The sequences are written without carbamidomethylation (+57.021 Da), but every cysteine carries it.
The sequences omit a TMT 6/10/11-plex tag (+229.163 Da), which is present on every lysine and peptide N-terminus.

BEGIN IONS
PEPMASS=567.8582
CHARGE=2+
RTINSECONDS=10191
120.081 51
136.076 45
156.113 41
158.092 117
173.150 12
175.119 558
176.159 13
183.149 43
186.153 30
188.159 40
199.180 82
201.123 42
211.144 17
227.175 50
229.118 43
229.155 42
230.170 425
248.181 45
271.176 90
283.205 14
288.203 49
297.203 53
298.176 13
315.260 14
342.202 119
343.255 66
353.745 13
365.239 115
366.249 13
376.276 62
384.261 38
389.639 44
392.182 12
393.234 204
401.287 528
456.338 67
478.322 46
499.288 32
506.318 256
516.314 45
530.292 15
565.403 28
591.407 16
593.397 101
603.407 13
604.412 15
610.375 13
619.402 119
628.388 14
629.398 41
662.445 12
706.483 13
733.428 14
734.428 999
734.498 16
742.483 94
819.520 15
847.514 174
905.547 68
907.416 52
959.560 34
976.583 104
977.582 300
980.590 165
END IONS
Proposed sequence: YILDLLR
Est. probability: 0.85
Next best: YLLDLLR, 0.10
These differ only by I and L, which have the same mass.
Modified residues: only the fixed ones
Calculated monoisotopic mass: 1133.7011 Da
Precursor error: +0.6 ppm
Intensity explained: 72%
Cleavages seen: 6 of 6
Order not fixed by the main ion series: none
Matched peaks (best match): 175.119 y1, 288.203 y2, 401.287 y3, 516.314 y4, 629.398 y5, 742.483 y6, 393.234 b1, 506.318 b2, 619.402 b3, 734.428 b4, 847.514 b5, 158.092 y1-NH3, 271.176 y2-NH3, 384.261 y3-NH3, 499.288 y4-NH3, 365.239 a1, 478.322 a2, 591.407 a3, 819.520 a5, 199.180 IL-CO internal, 201.123 LD-CO internal, 227.175 IL internal, 229.118 LD internal, 342.202 ILD internal, 136.076 immonium Y, 230.170 whole tag

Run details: The analysed material came from Homo sapiens. Sample conditions: material: lung tissue; clinical group: never-smoker lung adenocarcinoma without EGFR or ALK alteration; extract: tryptic peptides, high-pH reversed-phase fraction, global proteome; fraction: 6. Digestion of the proteins employed trypsin. The mass spectrometer used was Q Exactive, with HCD as the fragmentation method.